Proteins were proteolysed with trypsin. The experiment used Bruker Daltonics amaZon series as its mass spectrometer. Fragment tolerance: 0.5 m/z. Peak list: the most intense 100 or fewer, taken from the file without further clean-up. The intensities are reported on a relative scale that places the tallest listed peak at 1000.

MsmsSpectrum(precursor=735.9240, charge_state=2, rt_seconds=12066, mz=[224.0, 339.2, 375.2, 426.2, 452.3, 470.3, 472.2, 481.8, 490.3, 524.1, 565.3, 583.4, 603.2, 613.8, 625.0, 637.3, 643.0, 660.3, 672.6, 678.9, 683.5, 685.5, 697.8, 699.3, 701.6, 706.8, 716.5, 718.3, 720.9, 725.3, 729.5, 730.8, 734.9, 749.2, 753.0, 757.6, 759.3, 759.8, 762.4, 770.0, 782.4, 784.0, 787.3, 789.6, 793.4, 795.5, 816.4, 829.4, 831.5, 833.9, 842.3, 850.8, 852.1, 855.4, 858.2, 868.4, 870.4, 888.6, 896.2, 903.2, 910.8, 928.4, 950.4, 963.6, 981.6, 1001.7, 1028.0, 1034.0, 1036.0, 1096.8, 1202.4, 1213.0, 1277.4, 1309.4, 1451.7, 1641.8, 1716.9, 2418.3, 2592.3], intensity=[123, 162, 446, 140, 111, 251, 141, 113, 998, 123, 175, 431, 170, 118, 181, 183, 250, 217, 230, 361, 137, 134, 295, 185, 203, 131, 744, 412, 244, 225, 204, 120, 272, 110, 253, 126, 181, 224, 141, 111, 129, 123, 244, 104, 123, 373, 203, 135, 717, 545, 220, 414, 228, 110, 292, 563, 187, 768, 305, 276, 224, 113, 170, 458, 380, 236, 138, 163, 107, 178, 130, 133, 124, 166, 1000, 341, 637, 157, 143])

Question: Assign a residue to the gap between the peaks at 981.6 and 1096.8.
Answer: Gap 115.2: aspartate (D), residue mass 115.0.

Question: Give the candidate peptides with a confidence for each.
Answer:
1. GLISVIGDLLDLSR	99%

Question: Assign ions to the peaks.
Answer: 375.2 [y3], 490.3 [y4], 716.5 [y6], 831.5 [y7], 888.6 [y8], 1001.7 [y9], 470.3 [b5], 583.4 [b6], 868.4 [b9], 981.6 [b10], 1096.8 [b11], 472.2 [y4-H2O], 870.4 [y8-H2O], 452.3 [b5-H2O], 565.3 [b6-H2O], 963.6 [b10-H2O]

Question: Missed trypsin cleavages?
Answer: No, none.